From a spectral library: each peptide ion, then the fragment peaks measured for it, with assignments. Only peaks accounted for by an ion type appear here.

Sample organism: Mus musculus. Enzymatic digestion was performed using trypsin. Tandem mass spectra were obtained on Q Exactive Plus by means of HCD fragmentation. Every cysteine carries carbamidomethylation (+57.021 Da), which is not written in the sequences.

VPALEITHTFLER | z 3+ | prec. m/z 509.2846
110.071 91 imm. H
120.081 71 imm. F
141.102 60 internal-PA-CO
157.133 29 internal-AL-CO
169.097 65 internal-PA
169.133 24 a2
175.119 69 y1
185.128 35 internal-AL
187.144 31 internal-IT-CO
197.128 29 b2
215.138 47 internal-IT
243.133 28 internal-LE
282.180 21 internal-PAL
314.170 21 internal-ALE
392.707 16 y6-H2O^2
401.713 14 y6^2
411.223 25 internal-PALE
417.248 13 y3
443.232 13 y7-H2O^2
452.238 17 y7^2
476.262 22 y12^3
573.295 16 y9^2
620.836 15 y10-H2O^2
629.842 39 y10^2
656.357 14 y11-H2O^2
665.359 100 y5
784.412 13 y6-H2O
802.423 54 y6
885.453 15 y7-H2O
903.467 71 y7
1016.553 31 y8
1145.594 20 y9
Probability correct: 0.99

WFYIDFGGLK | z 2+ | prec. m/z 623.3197
86.097 80 imm. L/I
120.081 30 imm. F
129.102 32 y1-H2O
130.086 8 y1-NH3
136.076 29 imm. Y
143.118 19 internal-GL-CO
147.113 18 y1
159.091 100 imm. W
171.113 7 internal-GL
260.197 8 y2
262.118 7 internal-FGG
283.144 8 internal-FY-CO
306.160 83 a2
311.139 6 internal-FY
317.218 17 y3
334.154 28 b2
374.240 35 y4
375.202 5 internal-FGGL
377.145 13 internal-DFGG
392.182 9 internal-YID
521.308 67 y5
636.334 52 y6
749.417 49 y7
912.481 99 y8
1059.550 36 y9
Probability correct: 0.99

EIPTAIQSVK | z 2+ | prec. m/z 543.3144
84.045 18 imm. E-H2O
84.081 28 imm. K-NH3
86.097 67 imm. L/I
101.071 13 imm. Q
102.055 11 a1
129.102 76 y1-H2O
130.086 16 y1-NH3
147.112 26 y1
155.082 7 internal-TA-H2O
171.112 24 internal-PT-CO
173.092 5 internal-TA
181.097 7 internal-PT-H2O
199.107 21 internal-PT
215.139 100 a2
225.122 6 b2-H2O
228.170 23 y2-H2O
243.133 9 b2
252.134 10 internal-PTA-H2O
270.146 7 internal-PTA
333.213 9 y3
383.228 8 internal-IPTA
422.250 73 y8^2
443.259 5 y4-H2O
444.246 5 y4-NH3
461.272 12 y4
511.286 5 internal-PTAIQ
574.356 13 y5
645.392 45 y6
746.440 57 y7
825.474 4 y8-H2O
843.493 50 y8
Probability correct: 0.99

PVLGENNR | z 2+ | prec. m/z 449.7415
70.066 100 imm. P
72.081 10 imm. V
84.045 7 imm. E-H2O
86.097 18 imm. L/I
87.056 3 imm. N
102.055 4 imm. E
112.087 2 imm. R-NH3
143.118 6 internal-LG-CO
158.093 3 y1-NH3
169.134 81 a2
171.113 3 internal-LG
175.119 10 y1
197.128 38 b2
310.214 3 b3
386.179 2 y3-NH3
403.205 7 y3
532.250 2 y4
589.269 30 y5
685.326 3 y6-NH3
702.352 56 y6
801.419 12 y7
Probability correct: 0.99

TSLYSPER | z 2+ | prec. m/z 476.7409
70.066 43 imm. P
74.061 22 a1
84.045 10 imm. E-H2O
86.097 100 imm. L/I
102.055 8 imm. E
136.075 30 imm. Y
158.092 4 y1-NH3
161.092 14 a2
171.076 6 b2-H2O
173.128 29 internal-SL-CO
175.119 24 y1
183.112 4 internal-SL-H2O
189.087 12 b2
201.123 12 internal-SL
284.160 10 b3-H2O
384.187 6 y3-NH3
401.214 7 y3
488.245 20 y4
651.308 29 y5
764.391 13 y6
Probability correct: 0.99